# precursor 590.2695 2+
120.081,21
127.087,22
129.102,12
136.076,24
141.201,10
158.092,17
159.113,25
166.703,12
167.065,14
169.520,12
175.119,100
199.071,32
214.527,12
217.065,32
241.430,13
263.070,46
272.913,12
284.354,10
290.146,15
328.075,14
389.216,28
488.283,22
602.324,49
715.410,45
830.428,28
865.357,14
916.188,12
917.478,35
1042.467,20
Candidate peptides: {"M(ox)DSDLNVVDR": "almost certain, 99%"}
Theoretical neutral mass: 1178.5238 Da | Error: +0.6 ppm | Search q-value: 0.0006 | Order not fixed by the main ion series: M1-D2, S3-D4
Peak assignments: [(175.119, "y1"), (602.324, "y5"), (263.070, "b2"), (715.410, "y6"), (917.478, "y8"), (199.071, "b2-CH4SO"), (389.216, "y3"), (488.283, "y4"), (158.092, "y1-NH3"), (290.146, "y2")]

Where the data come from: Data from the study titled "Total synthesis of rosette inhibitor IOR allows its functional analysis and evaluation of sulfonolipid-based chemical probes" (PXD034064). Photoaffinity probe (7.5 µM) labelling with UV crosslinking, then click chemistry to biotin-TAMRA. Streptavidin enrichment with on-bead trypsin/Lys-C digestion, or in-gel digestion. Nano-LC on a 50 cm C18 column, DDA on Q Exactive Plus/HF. Cleaved with trypsin.